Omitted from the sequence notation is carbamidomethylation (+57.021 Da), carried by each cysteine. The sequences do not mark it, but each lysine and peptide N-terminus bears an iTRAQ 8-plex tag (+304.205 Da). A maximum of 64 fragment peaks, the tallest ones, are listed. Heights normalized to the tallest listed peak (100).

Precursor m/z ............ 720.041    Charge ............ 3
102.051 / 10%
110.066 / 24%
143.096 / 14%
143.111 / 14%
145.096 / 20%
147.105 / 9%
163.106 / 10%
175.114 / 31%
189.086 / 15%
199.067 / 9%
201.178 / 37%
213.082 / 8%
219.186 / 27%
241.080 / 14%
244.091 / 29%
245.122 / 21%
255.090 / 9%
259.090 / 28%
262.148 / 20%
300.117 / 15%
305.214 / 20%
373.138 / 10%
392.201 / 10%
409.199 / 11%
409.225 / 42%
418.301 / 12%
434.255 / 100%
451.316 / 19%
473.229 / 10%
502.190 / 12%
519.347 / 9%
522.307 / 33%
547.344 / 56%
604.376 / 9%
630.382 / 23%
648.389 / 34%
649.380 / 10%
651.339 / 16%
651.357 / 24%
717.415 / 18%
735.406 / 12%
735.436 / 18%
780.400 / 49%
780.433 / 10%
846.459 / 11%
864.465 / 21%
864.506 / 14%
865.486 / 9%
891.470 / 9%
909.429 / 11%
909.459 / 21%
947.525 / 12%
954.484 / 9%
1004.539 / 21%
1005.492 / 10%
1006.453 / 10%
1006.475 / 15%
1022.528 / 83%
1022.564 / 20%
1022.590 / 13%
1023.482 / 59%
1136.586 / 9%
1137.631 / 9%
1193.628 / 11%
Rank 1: ELTSETGINEEEIFSR
Reliability: confident
Monoisotopic mass: 2157.0744 Da
Cleavages seen: 13 of 15
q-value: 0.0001
Precursor neutral mass: 2157.101 Da
Order taken from the database: T6-G7, S15-R16
Fragment assignments: [(189.086, "internal-TS"), (245.122, "y2-NH3"), (262.148, "y2"), (305.214, "tag ion"), (373.138, "internal-NEE"), (409.225, "y3"), (434.255, "b1"), (519.347, "a2"), (522.307, "y4"), (547.344, "b2"), (630.382, "b3-H2O"), (648.389, "b3"), (651.339, "y5"), (717.415, "b4-H2O"), (735.406, "b4"), (780.400, "y6"), (846.459, "b5-H2O"), (864.465, "b5"), (909.429, "y7"), (1004.539, "b7-H2O"), (1006.453, "y8-NH3"), (1022.528, "b7"), (1023.482, "y8")]

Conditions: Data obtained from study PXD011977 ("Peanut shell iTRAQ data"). Sample source (organism): Arachis hypogaea. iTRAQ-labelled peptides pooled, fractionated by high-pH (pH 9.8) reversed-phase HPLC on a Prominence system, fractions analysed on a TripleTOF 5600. Sample conditions: run type: fraction series; material: shell; extract: high-pH reversed-phase peptide fraction; itraq channels: mixed treatment conditions. Proteolytic enzyme: trypsin. Instrument | TripleTOF 5600.